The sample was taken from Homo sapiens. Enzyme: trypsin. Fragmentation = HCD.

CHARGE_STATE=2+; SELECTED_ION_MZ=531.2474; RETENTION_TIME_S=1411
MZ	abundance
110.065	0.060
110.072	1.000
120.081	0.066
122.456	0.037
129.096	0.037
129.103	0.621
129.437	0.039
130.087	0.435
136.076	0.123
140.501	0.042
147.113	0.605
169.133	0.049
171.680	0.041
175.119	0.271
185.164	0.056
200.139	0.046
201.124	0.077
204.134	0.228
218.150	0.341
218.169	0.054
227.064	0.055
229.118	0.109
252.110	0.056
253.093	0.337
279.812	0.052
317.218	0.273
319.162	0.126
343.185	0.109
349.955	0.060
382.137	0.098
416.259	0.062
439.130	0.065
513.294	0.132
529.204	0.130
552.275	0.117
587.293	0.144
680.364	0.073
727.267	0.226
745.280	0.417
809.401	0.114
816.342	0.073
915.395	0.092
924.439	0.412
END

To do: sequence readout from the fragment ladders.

The precursor ion (m/z 531.2474, charge 2+) has a neutral mass of 1060.480 Da.

From a start of water plus a proton (19.018), the y ions read from the C-terminal end:
y1 147.113: +128.095 = K
y2 218.150: +71.037 = A
y3 317.218: +99.068 = V
y? 680.364: +363.146 = an open gap
y? 809.401: +129.037 = E
y? 924.439: +115.038 = a gap consistent with D
Interval from the last y ion to the full peptide (MH+): 137.05 = H

b series, N-terminal residue first, counted from a proton (1.007):
b2 253.093: +252.086 = a gap that fits D + H (order open)
b3 382.137: +129.044 = E
b4 529.204: +147.067 = F
b6 745.280: +216.076 = a gap that fits D + T, or E + S (order open)
b8 915.395: +170.115 = a gap that fits A + V, or G + L/I (order open)
Difference between MH+ less water and the last b ion: 128.08 = K

The steps fix H(115.038 Da)EF(216.076 Da)VAK, where a mass stands for residues that they leave open.

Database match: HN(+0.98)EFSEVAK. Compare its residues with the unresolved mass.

115.038: N(+0.98), 115.027 by calculation
216.076: SE, 216.075 by calculation
Total: 1060.483 Da calculated, 1060.480 Da from the precursor.

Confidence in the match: almost certain
Interpreted peaks:
147.11  y(1) +K
218.15  y(2) +A
317.22  y(3) +V
680.36  y(6) +FSE
809.40  y(7) +E
924.44  y(8) +N(+0.98)
253.09  b(2) +HN(+0.98)
382.14  b(3) +E
529.20  b(4) +F
745.28  b(6) +SE
915.40  b(8) +VA
129.10  y(1)-H2O
130.09  y(1)-NH3
200.14  y(2)-H2O
201.12  y(2)-NH3
727.27  b(6)-H2O
229.12  internal EV
110.07  H immonium
120.08  F immonium